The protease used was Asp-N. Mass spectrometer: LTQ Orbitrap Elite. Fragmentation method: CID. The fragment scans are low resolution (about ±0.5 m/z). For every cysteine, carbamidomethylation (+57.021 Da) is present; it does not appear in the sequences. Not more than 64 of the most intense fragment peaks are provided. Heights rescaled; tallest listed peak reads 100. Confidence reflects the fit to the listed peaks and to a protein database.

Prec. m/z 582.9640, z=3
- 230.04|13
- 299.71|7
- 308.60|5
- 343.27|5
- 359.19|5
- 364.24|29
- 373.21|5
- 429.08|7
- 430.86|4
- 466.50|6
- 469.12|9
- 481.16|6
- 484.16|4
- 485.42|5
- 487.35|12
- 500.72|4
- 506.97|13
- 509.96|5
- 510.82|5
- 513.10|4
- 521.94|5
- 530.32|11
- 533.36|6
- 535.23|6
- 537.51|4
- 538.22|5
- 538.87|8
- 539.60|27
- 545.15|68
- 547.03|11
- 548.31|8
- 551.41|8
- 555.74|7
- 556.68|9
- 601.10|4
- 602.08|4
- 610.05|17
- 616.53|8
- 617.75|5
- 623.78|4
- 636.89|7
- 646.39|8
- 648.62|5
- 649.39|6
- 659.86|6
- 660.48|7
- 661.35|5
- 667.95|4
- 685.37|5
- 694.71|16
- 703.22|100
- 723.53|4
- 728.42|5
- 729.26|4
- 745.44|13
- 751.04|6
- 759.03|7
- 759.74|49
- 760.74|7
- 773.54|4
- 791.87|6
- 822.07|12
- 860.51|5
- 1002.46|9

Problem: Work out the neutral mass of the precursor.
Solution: Neutral mass = 3 × (m/z − 1.00728) = 1745.870 Da.

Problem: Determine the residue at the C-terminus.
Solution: L/I = leucine or isoleucine.

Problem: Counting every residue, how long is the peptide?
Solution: The peptide is 14 residues long.

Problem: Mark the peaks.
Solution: 359.19: y(3) +RAL | 487.35: y(4) +K | 616.53: y(5) +E | 745.44: y(6) +E | 860.51: y(7) +D | 430.86: y(7)^2+ | 610.05: y(10)^2+ +RTT | 703.22: y(11)^2+ +W | 469.12: y(11)^3+ | 759.74: y(12)^2+ +L | 506.97: y(12)^3+ | 230.04: b(2) +DN | 685.37: b(5) +LWR | 1002.46: b(8) +TTD | 539.60: b(13)^3+ | 728.42: y(6)-17

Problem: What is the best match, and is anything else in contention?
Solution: DNLWRTTDEEKRAL
Estimated confidence: very high, 99%

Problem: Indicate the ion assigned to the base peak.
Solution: m/z 703.22 is assigned as y(11)^2+, that is, the last 11 residues (WRTTDEEKRAL), charge 2+.